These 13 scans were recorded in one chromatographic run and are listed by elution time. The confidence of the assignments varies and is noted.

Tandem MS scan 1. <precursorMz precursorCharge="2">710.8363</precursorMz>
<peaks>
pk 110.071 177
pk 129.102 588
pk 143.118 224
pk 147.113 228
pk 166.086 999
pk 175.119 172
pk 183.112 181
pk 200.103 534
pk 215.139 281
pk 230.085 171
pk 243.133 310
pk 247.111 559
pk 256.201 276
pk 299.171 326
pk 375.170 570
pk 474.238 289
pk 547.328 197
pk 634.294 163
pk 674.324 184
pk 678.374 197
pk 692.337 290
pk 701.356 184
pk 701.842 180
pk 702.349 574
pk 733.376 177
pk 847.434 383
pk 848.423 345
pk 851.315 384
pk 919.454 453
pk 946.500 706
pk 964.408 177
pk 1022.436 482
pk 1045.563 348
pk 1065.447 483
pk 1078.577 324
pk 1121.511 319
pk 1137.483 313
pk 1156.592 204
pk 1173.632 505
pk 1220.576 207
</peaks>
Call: ELITIEEEC[+57.0215]ER, good, 90%
Explained intensity: 15%; Neutral mass: 1419.658 Da
Explained peaks: y1 at 175.119 | y6 at 851.315 | y7 at 964.408 | y8 at 1065.447 | b2 at 243.133 | a2 at 215.139 | precursor-H2O++ at 701.842
Another precursor seems to contribute: VM[+15.9949]QVVNADAMVVK, 2+, precursor 710.37. Ions: y1 at 147.113 | b2 at 247.111 | b3 at 375.170 | b4 at 474.238 | y5 at 547.328 | y8 at 847.434 | y9 at 946.500 | y10 at 1045.563 | y11 at 1173.632

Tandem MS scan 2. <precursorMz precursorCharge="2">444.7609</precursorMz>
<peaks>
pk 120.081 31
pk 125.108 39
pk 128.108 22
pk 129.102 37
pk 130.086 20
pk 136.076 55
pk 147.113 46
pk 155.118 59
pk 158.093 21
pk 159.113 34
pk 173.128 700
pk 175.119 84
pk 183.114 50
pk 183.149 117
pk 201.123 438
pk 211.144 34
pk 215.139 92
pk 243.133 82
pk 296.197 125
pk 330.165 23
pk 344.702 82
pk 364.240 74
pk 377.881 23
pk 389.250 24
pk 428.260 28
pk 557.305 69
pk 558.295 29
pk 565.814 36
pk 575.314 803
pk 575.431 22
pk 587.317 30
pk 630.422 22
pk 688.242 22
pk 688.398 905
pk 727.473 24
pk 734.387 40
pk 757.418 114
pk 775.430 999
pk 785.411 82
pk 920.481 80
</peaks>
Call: LSLEGTLR, good, 90%
Explained intensity: 83%; Neutral mass: 887.507 Da
Explained peaks: y1 at 175.119 | y3 at 389.250 | y5 at 575.314 | y6 at 688.398 | y6++ at 344.702 | y7 at 775.430 | b2 at 201.123 | y1-NH3 at 158.093 | y4-H2O at 428.260 | y5-H2O at 557.305 | y7-H2O at 757.418 | b2-H2O at 183.114 | b3-H2O at 296.197 | a2 at 173.128 | internal TL at 215.139 | internal LE at 243.133 | internal SLE at 330.165

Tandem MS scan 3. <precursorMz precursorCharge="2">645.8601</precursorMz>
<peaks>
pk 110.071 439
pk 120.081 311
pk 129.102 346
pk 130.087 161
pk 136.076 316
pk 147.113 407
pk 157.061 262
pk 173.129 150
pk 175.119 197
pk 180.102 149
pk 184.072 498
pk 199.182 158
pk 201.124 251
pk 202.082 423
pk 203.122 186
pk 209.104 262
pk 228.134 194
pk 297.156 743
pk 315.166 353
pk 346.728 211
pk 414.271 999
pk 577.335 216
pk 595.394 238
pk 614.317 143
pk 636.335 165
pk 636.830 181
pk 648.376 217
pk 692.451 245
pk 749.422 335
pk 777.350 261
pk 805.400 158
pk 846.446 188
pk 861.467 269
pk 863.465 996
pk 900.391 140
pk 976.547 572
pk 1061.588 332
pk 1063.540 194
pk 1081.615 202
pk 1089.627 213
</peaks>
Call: no confident match
Neutral mass: 1289.706 Da

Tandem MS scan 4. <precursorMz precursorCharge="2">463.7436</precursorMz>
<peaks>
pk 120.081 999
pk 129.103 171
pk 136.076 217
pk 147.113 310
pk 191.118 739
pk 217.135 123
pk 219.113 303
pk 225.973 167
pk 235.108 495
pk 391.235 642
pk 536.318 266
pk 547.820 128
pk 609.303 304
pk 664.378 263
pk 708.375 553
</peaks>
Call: AFVSMPFK, good, 85%
Explained intensity: 71%; Neutral mass: 925.473 Da
Explained peaks: y1 at 147.113 | y3 at 391.235 | y5 at 609.303 | y6 at 708.375 | b2 at 219.113 | y1-H2O at 129.103 | a2 at 191.118 | immonium F at 120.081

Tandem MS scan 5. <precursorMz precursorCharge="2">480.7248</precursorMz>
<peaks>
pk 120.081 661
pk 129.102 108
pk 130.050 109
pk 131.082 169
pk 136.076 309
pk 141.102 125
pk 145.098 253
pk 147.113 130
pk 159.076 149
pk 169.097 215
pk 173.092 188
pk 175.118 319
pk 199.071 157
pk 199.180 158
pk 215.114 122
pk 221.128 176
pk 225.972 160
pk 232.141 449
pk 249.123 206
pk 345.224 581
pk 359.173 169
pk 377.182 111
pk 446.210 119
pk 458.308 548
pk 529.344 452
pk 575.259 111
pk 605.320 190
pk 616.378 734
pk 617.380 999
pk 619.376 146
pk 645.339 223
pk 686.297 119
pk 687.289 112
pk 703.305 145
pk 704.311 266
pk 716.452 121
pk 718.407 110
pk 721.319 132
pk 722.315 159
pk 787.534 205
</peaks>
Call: no peptide assigned
Neutral mass: 959.435 Da

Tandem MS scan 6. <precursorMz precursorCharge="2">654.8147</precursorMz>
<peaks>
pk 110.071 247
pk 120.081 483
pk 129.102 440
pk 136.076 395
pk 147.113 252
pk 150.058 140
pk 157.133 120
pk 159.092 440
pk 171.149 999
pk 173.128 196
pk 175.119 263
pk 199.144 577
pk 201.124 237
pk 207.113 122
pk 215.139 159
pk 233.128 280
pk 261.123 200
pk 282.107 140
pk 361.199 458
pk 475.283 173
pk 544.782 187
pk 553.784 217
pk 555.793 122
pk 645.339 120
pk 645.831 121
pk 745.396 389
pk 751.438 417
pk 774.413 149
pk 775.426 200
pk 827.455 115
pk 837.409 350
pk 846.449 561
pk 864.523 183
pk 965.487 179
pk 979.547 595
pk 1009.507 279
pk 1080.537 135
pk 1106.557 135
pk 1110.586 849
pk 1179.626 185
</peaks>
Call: unidentified
Neutral mass: 1307.615 Da

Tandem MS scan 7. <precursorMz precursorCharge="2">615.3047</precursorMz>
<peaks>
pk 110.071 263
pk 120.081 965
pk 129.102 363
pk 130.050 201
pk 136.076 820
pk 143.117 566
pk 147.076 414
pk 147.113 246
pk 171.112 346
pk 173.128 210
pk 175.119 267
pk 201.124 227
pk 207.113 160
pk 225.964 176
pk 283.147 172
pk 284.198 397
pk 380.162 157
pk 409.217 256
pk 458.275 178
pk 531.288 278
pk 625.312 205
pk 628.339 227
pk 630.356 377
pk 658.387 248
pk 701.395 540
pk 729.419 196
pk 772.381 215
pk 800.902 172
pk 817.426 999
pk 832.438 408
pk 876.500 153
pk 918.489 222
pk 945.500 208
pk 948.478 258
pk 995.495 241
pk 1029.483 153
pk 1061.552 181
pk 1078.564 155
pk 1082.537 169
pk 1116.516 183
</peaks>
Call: FSYMAVIEGGR, firm, 99%
Explained intensity: 39%; Neutral mass: 1228.595 Da
Explained peaks: y1 at 175.119 | y5 at 531.288 | y6 at 630.356 | y7 at 701.395 | y8 at 832.438 | y9 at 995.495 | y10 at 1082.537 | b3-H2O at 380.162 | a2 at 207.113 | internal AVI at 284.198 | immonium F at 120.081 | immonium Y at 136.076

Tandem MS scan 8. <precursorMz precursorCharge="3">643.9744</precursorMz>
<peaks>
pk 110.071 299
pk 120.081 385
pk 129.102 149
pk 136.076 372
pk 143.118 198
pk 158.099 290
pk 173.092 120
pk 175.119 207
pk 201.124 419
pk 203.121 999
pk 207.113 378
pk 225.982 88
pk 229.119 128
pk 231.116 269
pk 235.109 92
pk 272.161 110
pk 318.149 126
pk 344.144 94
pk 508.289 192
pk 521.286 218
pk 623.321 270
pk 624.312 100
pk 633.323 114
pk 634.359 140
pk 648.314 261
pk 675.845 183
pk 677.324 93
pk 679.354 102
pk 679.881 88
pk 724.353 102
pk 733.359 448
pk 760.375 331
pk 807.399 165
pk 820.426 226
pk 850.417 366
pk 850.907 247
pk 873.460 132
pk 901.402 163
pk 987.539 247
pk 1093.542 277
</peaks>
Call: unidentified
Neutral mass: 1928.901 Da

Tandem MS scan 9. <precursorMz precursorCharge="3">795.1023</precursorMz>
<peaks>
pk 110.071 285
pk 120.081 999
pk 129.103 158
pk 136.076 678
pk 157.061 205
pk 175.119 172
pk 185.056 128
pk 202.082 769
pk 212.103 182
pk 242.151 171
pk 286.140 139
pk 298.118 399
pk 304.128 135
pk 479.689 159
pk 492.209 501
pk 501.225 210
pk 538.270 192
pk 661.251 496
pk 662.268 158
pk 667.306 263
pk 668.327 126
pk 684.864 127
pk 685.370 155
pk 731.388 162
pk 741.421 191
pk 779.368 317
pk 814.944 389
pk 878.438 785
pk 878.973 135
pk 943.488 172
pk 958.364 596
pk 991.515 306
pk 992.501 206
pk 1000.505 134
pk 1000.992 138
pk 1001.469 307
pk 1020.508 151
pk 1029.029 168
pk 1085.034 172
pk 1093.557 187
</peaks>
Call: unknown
Neutral mass: 2382.285 Da

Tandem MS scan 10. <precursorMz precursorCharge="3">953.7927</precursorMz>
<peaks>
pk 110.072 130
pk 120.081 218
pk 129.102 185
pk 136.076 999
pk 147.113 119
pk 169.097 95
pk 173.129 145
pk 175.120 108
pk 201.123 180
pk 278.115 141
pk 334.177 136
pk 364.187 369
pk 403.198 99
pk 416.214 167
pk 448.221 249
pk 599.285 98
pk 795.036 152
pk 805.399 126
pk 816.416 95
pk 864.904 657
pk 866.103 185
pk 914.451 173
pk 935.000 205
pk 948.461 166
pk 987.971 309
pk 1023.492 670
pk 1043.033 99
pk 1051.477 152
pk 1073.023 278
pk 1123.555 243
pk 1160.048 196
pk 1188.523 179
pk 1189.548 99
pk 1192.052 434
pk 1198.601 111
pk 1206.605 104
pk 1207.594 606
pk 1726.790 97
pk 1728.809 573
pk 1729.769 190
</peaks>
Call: SLYLPPEM[+15.9949]PAIHVEFTEYYFPDGK, tentative, 60%
Neutral mass: 2858.356 Da
Explained peaks: y1 at 147.113 | y4 at 416.214 | y20++ at 1192.052 | b2 at 201.123 | b3 at 364.187 | y1-H2O at 129.102 | y20-CH4SO++ at 1160.048 | a2 at 173.129 | immonium H at 110.072 | immonium F at 120.081 | immonium Y at 136.076

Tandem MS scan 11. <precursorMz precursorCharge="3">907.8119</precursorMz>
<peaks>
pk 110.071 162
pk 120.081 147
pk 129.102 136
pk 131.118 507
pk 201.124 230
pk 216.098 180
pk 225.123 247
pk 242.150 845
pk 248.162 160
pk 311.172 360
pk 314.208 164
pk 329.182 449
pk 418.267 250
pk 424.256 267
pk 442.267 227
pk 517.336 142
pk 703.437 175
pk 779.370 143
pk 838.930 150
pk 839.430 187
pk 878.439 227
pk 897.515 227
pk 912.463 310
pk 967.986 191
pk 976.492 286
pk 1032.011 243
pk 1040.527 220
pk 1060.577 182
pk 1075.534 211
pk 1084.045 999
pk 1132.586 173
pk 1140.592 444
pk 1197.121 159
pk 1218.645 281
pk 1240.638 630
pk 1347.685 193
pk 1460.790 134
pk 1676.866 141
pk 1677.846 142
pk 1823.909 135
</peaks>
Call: no confident match
Neutral mass: 2720.414 Da

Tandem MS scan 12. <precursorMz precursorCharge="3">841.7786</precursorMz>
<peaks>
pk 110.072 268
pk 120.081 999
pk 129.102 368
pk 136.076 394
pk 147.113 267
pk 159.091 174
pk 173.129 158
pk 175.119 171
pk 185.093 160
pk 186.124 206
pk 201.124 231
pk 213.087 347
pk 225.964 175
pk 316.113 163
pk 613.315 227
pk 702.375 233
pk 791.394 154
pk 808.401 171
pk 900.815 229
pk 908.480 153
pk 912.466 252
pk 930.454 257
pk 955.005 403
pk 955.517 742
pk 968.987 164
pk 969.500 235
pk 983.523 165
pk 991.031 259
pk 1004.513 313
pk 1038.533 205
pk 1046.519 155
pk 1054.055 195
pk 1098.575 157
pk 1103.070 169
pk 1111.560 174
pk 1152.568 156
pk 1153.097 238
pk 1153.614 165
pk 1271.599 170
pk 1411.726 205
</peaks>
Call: none found
Neutral mass: 2522.314 Da

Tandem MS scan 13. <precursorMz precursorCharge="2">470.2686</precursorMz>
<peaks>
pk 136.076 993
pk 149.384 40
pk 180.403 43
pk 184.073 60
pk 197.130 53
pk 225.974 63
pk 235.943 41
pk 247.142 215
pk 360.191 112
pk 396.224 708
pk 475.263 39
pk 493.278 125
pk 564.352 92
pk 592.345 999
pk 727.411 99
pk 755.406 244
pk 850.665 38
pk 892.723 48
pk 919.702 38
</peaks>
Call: unidentified
Neutral mass: 938.523 Da

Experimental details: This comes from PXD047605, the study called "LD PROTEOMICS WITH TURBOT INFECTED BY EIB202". The sample is from Scophthalmus maximus. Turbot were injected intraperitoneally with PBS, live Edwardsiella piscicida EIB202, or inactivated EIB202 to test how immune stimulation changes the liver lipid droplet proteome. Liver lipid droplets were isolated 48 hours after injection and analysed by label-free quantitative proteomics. Sample conditions: material: liver lipid droplets; time: 48 hours post-injection; treatment: PBS injection (control). Digestion enzyme: trypsin. Acquired on Q Exactive HF with HCD.